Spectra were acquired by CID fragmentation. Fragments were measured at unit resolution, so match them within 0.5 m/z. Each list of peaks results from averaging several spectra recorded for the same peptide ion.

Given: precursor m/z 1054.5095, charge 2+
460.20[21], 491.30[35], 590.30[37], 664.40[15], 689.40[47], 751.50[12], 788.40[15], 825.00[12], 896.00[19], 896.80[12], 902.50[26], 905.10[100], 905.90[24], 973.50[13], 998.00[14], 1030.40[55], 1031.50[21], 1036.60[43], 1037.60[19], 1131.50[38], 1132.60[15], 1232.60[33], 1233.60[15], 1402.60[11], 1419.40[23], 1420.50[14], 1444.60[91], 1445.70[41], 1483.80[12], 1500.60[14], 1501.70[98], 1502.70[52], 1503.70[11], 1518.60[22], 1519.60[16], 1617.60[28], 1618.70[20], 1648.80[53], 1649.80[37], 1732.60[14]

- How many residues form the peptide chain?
  Length: 19 residues.

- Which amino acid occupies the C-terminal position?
  Residue: lysine (K).

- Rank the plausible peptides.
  {"IWC[Carbamidomethyl]FGPDTTGANVVVDQTK": "very strong"}

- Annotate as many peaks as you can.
  y17++ = 905.10, y15+ = 1501.70, y14+ = 1444.60, y10+ = 1030.40, y16+ = 1648.80, y15+ iso1 = 1502.70, y6+ = 689.40, y14+ iso1 = 1445.70, y11+ = 1131.50, y16+ iso1 = 1649.80, y5+ = 590.30, y4+ = 491.30, y12+ = 1232.60, b15+ = 1617.60, y8+ = 902.50, b13+ = 1419.40, b14+ = 1518.60, b3+ = 460.20, y10+ iso1 = 1031.50, b15+ iso1 = 1618.70, y17-H2O++ = 896.00, b14+ iso1 = 1519.60, y12+ iso1 = 1233.60, y11+ iso1 = 1132.60, b5+ = 664.40, y7+ = 788.40, b16+ = 1732.60, b13+ iso1 = 1420.50, y18++ = 998.00, b14-H2O+ = 1500.60, y9+ = 973.50, y16++ = 825.00, y15-H2O+ = 1483.80, y15++ = 751.50, b13-NH3+ = 1402.60

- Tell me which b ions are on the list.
  b3, b5, b13, b14, b15 and b16.

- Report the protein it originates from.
  Elongation factor 2 (eft201, O14460), residues 633 to 651.

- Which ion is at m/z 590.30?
  m/z 590.30, ion y5+, the last 5 residues (VDQTK), charge 1+.